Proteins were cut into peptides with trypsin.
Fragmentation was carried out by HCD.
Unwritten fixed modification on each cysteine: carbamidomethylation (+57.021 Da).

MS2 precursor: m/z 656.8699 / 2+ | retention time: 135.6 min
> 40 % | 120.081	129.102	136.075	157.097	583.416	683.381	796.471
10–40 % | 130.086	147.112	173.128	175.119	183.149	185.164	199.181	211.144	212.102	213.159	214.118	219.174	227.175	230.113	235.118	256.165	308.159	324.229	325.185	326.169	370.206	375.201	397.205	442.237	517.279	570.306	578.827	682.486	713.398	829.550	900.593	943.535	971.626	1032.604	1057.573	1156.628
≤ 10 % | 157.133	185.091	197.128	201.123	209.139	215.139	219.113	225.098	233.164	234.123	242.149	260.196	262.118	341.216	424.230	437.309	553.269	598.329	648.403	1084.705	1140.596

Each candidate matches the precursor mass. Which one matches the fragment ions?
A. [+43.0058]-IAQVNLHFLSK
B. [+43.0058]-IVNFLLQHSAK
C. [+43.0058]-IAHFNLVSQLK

B
The b and y ion matches total 4 for A, 13 for B and 5 for C.

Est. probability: 99%
Labelled peaks:
imm(F): 120.081
a1+: 129.102
y1-NH3+: 130.086
y1+: 147.112
b1+: 157.097
LL-CO internal: 199.181
y2-NH3+: 201.123
VN internal: 214.118
HS internal: 225.098
LL internal: 227.175
NF-CO internal: 234.123
LQ internal: 242.149
b2+: 256.165
NF internal: 262.118
b3+: 370.206
NFL internal: 375.201
y4-H2O+: 424.230
y4+: 442.237
b4+: 517.279
y5-NH3+: 553.269
y5+: 570.306
y10++: 578.827
y6+: 683.381
y7+: 796.471
y8+: 943.535
y9+: 1057.573
y10+: 1156.628
Another precursor seems to contribute: QTLAAFVPLLLK (2+), giving b2+ 230.113, y2+ 260.196, y5+ 583.416, y6+ 682.486, y7+ 829.550, y8+ 900.593, y9+ 971.626, y10+ 1084.705